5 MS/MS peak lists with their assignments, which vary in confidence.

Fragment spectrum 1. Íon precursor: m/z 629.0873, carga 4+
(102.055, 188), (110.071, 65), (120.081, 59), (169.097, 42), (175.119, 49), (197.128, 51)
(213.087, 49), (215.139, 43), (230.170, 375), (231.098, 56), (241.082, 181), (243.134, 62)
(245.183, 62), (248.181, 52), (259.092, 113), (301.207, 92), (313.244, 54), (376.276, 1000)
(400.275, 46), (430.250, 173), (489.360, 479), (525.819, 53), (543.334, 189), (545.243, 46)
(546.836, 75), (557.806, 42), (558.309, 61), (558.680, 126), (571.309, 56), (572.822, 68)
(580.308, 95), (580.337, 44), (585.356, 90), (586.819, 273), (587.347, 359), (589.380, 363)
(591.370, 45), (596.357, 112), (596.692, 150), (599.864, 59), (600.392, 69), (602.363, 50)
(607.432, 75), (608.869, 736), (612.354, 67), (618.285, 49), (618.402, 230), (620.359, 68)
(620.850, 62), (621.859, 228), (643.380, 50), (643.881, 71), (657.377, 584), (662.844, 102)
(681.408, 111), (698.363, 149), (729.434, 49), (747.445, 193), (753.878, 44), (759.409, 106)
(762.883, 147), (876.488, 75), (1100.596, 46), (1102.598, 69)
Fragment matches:
376.276  y(1)+
489.360  y(2)+
245.183  y(2)++
618.402  y(3)+
747.445  y(4)+
876.488  y(5)+
301.207  b(1)+
430.250  b(2)+
543.334  b(3)+
759.409  b(5)+
587.347  b(7)++
662.844  b(8)++
698.363  b(9)++
762.883  b(10)++
600.392  y(3)-H2O+
729.434  y(4)-H2O+
1100.596  y(7)-H2O+
586.819  y(8)-NH3++
612.354  b(4)-H2O+
753.878  b(10)-H2O++
215.139  internal-EL-CO
231.098  internal-EE-CO
241.082  internal-EE-H2O
243.134  internal-EL
259.092  internal-EE
102.055  E immonium
230.170  whole tag
Rank 1: (+229.16)-AELSEGK(+229.16)C(+47.98)AELEEELK(+229.16)
P(correct): 0.90
Chemical formula: C98[13C]12H184N21[15N]3O39S
Species: Mus musculus

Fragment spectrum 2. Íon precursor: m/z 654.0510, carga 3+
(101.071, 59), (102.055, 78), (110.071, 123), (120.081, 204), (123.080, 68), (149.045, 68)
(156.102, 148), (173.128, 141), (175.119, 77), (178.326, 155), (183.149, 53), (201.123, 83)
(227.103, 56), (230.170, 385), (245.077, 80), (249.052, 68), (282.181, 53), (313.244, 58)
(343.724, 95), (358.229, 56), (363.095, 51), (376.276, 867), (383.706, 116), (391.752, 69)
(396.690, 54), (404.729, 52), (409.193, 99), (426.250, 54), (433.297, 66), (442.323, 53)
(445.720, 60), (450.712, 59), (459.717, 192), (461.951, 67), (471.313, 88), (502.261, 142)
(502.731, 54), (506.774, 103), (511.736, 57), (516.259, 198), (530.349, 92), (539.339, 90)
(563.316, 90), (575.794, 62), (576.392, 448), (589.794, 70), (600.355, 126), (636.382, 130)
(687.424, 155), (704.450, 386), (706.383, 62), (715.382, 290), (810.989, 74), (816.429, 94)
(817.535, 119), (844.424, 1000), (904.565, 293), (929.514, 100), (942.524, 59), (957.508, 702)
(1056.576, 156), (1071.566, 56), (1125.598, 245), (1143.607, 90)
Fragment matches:
376.276  y(1)+
576.392  y(2)+
704.450  y(3)+
817.535  y(4)+
904.565  y(5)+
358.229  b(1)+
471.313  b(2)+
600.355  b(3)+
715.382  b(4)+
844.424  b(5)+
957.508  b(6)+
1056.576  b(7)+
1143.607  b(8)+
687.424  y(3)-NH3+
1125.598  b(8)-H2O+
816.429  a(5)+
929.514  a(6)+
173.128  internal-SL-CO
201.123  internal-SL
245.077  internal-ED
101.071  Q immonium
102.055  E immonium
230.170  whole tag
Rank 1: (+229.16)-QLEDELVSLQK(+72.02)K(+229.16)
P(correct): 0.75

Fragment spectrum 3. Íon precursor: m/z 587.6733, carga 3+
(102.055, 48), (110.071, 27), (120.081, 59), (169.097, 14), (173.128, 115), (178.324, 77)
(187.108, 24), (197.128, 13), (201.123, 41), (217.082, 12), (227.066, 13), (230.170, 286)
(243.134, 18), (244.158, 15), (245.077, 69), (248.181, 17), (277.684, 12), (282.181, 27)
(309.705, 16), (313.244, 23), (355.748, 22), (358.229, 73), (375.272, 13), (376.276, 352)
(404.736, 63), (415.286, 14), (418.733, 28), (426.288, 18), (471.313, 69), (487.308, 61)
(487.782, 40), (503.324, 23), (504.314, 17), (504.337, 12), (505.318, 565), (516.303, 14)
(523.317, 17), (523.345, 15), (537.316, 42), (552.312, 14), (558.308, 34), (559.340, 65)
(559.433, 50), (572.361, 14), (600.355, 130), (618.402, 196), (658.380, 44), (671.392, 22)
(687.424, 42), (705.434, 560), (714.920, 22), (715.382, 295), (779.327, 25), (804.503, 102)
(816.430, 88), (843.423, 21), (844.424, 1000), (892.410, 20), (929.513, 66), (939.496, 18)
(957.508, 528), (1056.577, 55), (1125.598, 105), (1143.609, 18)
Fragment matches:
376.276  y(1)+
505.318  y(2)+
618.402  y(3)+
309.705  y(3)++
705.434  y(4)+
804.503  y(5)+
358.229  b(1)+
471.313  b(2)+
600.355  b(3)+
715.382  b(4)+
844.424  b(5)+
957.508  b(6)+
1056.577  b(7)+
1143.609  b(8)+
487.308  y(2)-H2O+
687.424  y(4)-H2O+
939.496  b(6)-H2O+
1125.598  b(8)-H2O+
572.361  a(3)+
816.430  a(5)+
929.513  a(6)+
169.097  internal-VS-H2O
173.128  internal-SL-CO
187.108  internal-VS
201.123  internal-SL
217.082  internal-ED-CO
227.066  internal-ED-H2O
243.134  internal-LE
245.077  internal-ED
102.055  E immonium
230.170  whole tag
Rank 1: (+229.16)-QLEDELVSLQ(+0.98)K(+229.16)
P(correct): 0.99
Chemical formula: C72[13C]8H135N15[15N]2O26
Species: Mus musculus

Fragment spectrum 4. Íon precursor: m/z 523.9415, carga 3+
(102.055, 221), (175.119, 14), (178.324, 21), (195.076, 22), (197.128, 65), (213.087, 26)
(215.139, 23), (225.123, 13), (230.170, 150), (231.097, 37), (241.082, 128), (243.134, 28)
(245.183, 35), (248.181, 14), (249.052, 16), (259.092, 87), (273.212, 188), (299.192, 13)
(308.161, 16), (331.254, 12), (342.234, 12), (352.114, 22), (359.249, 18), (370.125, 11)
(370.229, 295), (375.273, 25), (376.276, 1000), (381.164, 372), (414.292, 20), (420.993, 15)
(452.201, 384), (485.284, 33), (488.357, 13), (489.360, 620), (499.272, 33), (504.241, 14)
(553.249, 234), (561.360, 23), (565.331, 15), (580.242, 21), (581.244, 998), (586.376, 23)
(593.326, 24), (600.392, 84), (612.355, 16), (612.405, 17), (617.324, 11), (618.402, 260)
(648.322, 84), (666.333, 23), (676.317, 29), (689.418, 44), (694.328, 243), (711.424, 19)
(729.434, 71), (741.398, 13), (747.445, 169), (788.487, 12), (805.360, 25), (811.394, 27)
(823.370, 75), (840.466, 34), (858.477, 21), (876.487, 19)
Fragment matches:
376.276  y(1)+
489.360  y(2)+
245.183  y(2)++
618.402  y(3)+
747.445  y(4)+
876.487  y(5)+
381.164  b(1)+
452.201  b(2)+
581.244  b(3)+
694.328  b(4)+
823.370  b(5)+
359.249  y(1)-NH3+
600.392  y(3)-H2O+
729.434  y(4)-H2O+
858.477  y(5)-H2O+
676.317  b(4)-H2O+
805.360  b(5)-H2O+
553.249  a(3)+
666.333  a(4)+
215.139  internal-EL-CO
225.123  internal-EL-H2O
231.097  internal-EE-CO
241.082  internal-EE-H2O
243.134  internal-EL
259.092  internal-EE
102.055  E immonium
230.170  whole tag
Rank 1: (+229.16)-C(+47.98)AELEEELK(+229.16)
P(correct): 0.90
Chemical formula: C60[13C]8H114N12[15N]2O25S
Species: Mus musculus

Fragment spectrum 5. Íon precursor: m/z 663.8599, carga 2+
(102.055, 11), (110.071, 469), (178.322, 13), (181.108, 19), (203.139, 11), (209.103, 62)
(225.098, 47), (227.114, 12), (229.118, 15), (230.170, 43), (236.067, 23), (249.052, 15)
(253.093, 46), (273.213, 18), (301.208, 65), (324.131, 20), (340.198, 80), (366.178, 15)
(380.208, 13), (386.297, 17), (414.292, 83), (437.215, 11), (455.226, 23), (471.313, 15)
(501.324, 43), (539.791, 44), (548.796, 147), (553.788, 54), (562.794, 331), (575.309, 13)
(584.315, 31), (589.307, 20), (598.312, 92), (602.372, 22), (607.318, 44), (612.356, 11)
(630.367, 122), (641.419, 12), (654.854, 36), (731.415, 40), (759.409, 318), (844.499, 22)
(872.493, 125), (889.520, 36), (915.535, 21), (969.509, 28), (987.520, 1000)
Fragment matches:
203.139  y(2)+
340.198  y(3)+
455.226  y(4)+
301.208  b(1)+
414.292  b(2)+
501.324  b(3)+
630.367  b(4)+
759.409  b(5)+
872.493  b(6)+
987.520  b(7)+
562.794  b(8)++
598.312  b(9)++
437.215  y(4)-H2O+
612.356  b(4)-H2O+
969.509  b(7)-H2O+
553.788  b(8)-H2O++
589.307  b(9)-H2O++
273.213  a(1)+
386.297  a(2)+
602.372  a(4)+
731.415  a(5)+
844.499  a(6)+
654.854  precursor-H2O++
181.108  internal-HA-CO
209.103  internal-HA
225.098  internal-DH-CO
229.118  internal-LD
253.093  internal-DH
324.131  internal-DHA
366.178  internal-LDH
102.055  E immonium
110.071  H immonium
230.170  whole tag
Rank 1: (+229.16)-AISEELDHAL
P(correct): 0.99
Chemical formula: C55[13C]4H96N13[15N]O20
Species: Mus musculus

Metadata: Derived from Mus musculus. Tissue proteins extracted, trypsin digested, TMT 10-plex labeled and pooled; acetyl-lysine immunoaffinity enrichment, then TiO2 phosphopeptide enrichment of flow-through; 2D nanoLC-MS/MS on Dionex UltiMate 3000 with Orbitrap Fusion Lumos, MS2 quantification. Sample conditions: strain: C57BL/6J; material: quadriceps muscle; extract: TiO2 phosphopeptide enrichment (acetyl-lysine flow-through); sex: male; mixed groups: young, aged, aged + Corylin, pooled reference. Cleaved with trypsin. Instrument: Orbitrap Fusion Lumos.